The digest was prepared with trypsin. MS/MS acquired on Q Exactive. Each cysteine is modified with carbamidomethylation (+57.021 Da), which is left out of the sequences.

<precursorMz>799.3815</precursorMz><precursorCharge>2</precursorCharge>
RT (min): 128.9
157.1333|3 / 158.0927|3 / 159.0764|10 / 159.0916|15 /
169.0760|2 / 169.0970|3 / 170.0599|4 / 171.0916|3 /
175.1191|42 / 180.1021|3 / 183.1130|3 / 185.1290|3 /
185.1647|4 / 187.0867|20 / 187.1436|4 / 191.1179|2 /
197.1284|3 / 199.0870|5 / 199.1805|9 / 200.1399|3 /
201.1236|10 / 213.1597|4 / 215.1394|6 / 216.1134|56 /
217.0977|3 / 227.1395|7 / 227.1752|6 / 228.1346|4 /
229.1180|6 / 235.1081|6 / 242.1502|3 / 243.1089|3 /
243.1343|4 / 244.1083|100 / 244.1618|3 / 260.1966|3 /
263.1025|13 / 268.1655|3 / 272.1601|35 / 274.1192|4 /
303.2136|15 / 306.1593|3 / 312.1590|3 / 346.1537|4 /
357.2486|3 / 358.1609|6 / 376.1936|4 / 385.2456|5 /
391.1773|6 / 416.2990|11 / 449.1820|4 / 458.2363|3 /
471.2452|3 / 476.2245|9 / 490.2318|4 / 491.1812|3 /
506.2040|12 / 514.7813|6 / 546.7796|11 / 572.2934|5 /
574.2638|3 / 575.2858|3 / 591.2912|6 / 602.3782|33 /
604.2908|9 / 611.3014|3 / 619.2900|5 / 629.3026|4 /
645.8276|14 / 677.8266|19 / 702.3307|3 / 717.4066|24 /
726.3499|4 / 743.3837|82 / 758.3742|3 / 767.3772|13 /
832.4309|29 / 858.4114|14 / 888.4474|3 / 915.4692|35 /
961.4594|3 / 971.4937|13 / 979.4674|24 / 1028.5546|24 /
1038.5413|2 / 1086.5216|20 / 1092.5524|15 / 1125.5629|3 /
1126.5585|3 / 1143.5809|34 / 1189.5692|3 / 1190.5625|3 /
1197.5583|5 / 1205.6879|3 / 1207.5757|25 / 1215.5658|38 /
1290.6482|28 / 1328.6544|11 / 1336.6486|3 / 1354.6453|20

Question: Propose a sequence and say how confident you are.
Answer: GWFDLM(+15.99)DDWLKR, firm

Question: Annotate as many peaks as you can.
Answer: y1-NH3 (158.09), imm(W) (159.09), y1 (175.12), int DL-CO (201.12), a2 (216.11), int DL (229.12), int FD-CO (235.11), b2 (244.11), int FD (263.10), y2 (303.21), b3 (391.18), y3 (416.30), int WFD (449.18), int DLM(+15.99)D (491.18), b4 (506.20), y8-CH4SO++ (514.78), y8++ (546.78), y9-CH4SO++ (572.29), a5 (591.29), y4 (602.38), y9++ (604.29), b5 (619.29), y10-CH4SO++ (645.83), y10++ (677.83), y5 (717.41), precursor-CH4SO++ (767.38), y6 (832.43), y7-CH4SO (915.47), y7-H2O (961.46), y7 (979.47), y8-CH4SO (1028.55), y8 (1092.55), y9-CH4SO (1143.58), y9-H2O (1189.57), y9-NH3 (1190.56), y9 (1207.58), y10-CH4SO (1290.65), y10-H2O (1336.65), y10 (1354.65)

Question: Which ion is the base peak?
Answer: The peak at m/z 244.1083 belongs to b2, i.e. the first 2 residues (GW), charge 1+.